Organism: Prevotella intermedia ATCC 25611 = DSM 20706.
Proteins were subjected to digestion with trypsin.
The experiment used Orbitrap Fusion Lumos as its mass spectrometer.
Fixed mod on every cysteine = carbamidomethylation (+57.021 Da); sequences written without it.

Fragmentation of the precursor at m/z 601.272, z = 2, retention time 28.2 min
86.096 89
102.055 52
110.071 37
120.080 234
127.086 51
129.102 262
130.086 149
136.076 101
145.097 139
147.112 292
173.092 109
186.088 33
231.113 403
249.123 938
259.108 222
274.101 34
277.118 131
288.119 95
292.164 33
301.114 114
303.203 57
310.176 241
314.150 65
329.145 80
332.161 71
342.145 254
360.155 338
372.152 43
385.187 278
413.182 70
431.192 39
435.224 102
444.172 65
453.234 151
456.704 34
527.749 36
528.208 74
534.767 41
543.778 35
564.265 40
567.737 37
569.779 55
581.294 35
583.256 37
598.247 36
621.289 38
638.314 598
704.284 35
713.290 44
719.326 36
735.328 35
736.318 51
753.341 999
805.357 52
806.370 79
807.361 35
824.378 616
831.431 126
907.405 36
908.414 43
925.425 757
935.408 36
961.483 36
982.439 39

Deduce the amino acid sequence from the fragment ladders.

Precursor m/z 601.272 at 2+ works out to 1200.529 Da neutral mass.

Reading from the C-terminal end, the y series starts at water plus a proton (19.018):
y1 147.112: +128.094 = K
y2 310.176: +163.064 = Y
y3 453.234: +143.058 = E(+14.02)
y4 581.294: +128.060 = Q
y5 638.314: +57.020 = G
y6 753.341: +115.027 = D
y7 824.378: +71.037 = A
y8 925.425: +101.047 = T
MH+ - last y ion: 276.11 = a gap that fits E + F (order open)

These steps get as far as [276.11 Da]TADGQE(me)YK, leaving the gaps open.

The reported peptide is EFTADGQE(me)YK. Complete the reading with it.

The gap of 276.11 is EF, calculated 276.111.
Calculated mass 1200.530 Da; observed 1200.529 Da.

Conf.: 0.90
Fragment matches:
a1	102.055
imm. F	120.080
y1-H2O	129.102
y1-NH3	130.086
imm. Y	136.076
int(TA-CO)	145.097
y1	147.112
int(TA)	173.092
int(GQ)	186.088
a2	249.123
b2-H2O	259.108
b2	277.118
int(TAD)	288.119
y2-H2O	292.164
int(DGQ)	301.114
y2	310.176
int(GQE(me))	329.145
b3-H2O	360.155
int(ADGQ)	372.152
b4-H2O	431.192
y3-H2O	435.224
int(DGQE(me))	444.172
y3	453.234
y9-H2O++	527.749
y4-NH3	564.265
y4	581.294
y5-NH3	621.289
y5	638.314
y6-H2O	735.328
y6-NH3	736.318
y6	753.341
y7-H2O	806.370
y7	824.378
y8	925.425